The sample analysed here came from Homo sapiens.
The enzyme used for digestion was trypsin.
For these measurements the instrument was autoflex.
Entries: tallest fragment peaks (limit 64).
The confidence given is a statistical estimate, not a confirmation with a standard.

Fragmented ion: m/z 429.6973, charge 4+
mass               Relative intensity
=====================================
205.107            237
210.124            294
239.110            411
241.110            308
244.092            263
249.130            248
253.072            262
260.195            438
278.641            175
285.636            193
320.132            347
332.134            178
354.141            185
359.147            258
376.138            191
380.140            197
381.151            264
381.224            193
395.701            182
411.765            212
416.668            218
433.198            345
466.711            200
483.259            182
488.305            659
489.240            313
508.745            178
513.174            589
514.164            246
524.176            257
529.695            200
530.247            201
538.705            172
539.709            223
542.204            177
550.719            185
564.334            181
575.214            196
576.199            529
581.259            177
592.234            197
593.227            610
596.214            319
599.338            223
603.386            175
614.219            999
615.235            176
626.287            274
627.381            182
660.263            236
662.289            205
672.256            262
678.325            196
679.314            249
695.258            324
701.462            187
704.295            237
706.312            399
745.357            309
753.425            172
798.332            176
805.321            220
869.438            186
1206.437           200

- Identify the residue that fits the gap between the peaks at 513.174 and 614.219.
  The separation is 101.045, consistent with threonine (T) at residue mass 101.048.

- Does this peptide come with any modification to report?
  No.

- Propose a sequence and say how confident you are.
  HMEDTHPDHQDILK [secure]

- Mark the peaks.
  241.110: a2+ | 260.195: y2+ | 354.141: int DTH | 376.138: b6++ | 380.140: b3-H2O+ | 381.151: int DHQ | 483.259: y8++ | 488.305: y4+ | 513.174: b4+ | 550.719: b9++ | 593.227: int PDHQD | 596.214: b5-H2O+ | 599.338: y5-NH3+ | 614.219: b5+ | 672.256: b11++ | 706.312: int PDHQDI | 753.425: y6+